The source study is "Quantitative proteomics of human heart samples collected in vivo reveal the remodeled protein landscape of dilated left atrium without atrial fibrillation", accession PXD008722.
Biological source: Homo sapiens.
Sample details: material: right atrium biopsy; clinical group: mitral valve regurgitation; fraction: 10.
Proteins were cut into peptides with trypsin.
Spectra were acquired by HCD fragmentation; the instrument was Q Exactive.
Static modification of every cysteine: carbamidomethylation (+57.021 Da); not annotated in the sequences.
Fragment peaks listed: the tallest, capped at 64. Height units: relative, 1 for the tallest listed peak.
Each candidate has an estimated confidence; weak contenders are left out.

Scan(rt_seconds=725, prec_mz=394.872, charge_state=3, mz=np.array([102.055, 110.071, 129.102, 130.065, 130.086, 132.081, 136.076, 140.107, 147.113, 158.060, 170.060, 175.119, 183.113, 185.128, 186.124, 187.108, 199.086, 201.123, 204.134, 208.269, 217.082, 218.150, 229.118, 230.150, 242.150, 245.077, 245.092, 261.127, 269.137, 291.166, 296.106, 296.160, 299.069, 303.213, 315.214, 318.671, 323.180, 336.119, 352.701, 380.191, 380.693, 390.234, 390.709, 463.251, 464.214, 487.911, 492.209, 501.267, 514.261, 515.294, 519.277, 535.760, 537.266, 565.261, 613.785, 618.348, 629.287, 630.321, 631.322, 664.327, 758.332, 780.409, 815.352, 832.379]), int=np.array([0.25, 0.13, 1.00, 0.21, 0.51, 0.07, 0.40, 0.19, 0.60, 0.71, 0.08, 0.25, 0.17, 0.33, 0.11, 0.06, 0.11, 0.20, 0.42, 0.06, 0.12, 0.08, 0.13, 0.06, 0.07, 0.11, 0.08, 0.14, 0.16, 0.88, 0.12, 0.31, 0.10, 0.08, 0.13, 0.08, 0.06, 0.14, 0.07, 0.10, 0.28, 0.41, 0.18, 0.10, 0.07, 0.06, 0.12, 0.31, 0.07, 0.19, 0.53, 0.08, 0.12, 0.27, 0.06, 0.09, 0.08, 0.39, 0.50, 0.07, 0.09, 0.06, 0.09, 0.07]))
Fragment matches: 129.102: y1-H2O; 291.166: y3; 147.113: y1; 519.277: y5; 130.086: y1-NH3; 204.134: y2; 390.234: y4; 136.076: imm(Y); 501.267: y5-H2O; 565.261: b5; 102.055: imm(E); 336.119: int DGY; 537.266: a5; 186.124: y2-H2O; 618.348: y6; 664.327: b6; 464.214: int KDGY; 230.150: b2; 187.108: y2-NH3
Rank 1: TKDGYVEVSGK - high
Mods: none
Formula: C51H83N13O19
Calculated mass: 1181.5928 Da
Bonds covered: 7 of 10
Organism: Homo sapiens
Precursor neutral mass: 1181.594 Da